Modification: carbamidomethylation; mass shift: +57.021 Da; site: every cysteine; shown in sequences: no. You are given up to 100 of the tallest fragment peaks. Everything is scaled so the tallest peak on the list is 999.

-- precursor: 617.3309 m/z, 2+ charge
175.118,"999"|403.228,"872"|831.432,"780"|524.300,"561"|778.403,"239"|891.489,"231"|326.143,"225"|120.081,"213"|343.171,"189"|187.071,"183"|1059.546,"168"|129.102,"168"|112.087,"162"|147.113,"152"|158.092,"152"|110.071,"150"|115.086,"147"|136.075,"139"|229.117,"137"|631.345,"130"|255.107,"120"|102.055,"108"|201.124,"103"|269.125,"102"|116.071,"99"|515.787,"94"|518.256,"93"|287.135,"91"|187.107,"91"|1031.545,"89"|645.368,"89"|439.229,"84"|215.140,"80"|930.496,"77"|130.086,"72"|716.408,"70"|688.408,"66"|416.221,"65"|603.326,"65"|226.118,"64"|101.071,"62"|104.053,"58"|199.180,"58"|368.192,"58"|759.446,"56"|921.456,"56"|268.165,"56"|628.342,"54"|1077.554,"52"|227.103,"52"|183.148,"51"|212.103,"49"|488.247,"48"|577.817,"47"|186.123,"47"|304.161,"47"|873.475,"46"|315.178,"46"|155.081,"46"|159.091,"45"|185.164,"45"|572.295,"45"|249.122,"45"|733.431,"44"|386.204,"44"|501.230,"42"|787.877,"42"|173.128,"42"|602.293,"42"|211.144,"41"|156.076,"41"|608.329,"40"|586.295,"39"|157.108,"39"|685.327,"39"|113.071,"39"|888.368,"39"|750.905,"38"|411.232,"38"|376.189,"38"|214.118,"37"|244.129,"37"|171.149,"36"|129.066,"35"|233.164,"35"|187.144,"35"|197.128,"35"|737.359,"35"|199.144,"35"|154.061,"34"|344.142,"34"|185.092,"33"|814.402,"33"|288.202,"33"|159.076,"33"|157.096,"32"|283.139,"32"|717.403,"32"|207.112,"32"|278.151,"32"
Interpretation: ADRLFIDVER
Confidence in the match: 99%
Modifications: none; Calculated monoisotopic mass: 1232.6513 Da; Mass error: -3.3 ppm; Matched intensity: 65%; Cleavages seen: 8 of 9; Protein match: phosphoglycerate mutase (2,3-diphosphoglycerate-dependent) (DASC09_027150, A0AAV5QM16); Neutral mass: 1232.647 Da
Marked peaks:
* 175.118 = y(1)
* 403.228 = y(3)
* 831.432 = b(7)
* 524.300 = y(8)^2
* 778.403 = y(6)
* 891.489 = y(7)
* 326.143 = b(3)-17
* 120.081 = Imm-F
* 343.171 = b(3)
* 187.071 = b(2)
* 1059.546 = b(9)
* 112.087 = Imm-R-17
* 158.092 = y(1)-17
* 229.117 = int. ID
* 631.345 = y(5)
* 102.055 = Imm-E
* 201.124 = int. ID-28
* 515.787 = y(8)-17^2
* 518.256 = y(4)
* 287.135 = y(2)-17
* 1031.545 = a(9)
* 439.229 = b(4)-17
* 930.496 = b(8)
* 716.408 = b(6)
* 688.408 = a(6)
* 416.221 = b(7)^2
* 603.326 = b(5)
* 304.161 = y(2)
* 873.475 = y(7)-18
* 315.178 = a(3)
* 386.204 = y(3)-17
* 501.230 = y(4)-17
* 608.329 = precursor-18^2
* 586.295 = b(5)-17
* 157.108 = y(1)-18
* 344.142 = int. DVE
* 814.402 = b(7)-17
* 159.076 = a(2)

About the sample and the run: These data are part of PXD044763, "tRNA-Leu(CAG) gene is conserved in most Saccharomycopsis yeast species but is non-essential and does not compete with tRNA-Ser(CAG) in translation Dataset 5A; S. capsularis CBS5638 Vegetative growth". The specimen is from Saccharomycopsis capsularis. The sample: strain: CBS5638; material: cells; time: 3 days (vegetative growth); medium: YPD agar. Proteolytic enzyme: trypsin. How were the spectra acquired? On Q Exactive, using HCD.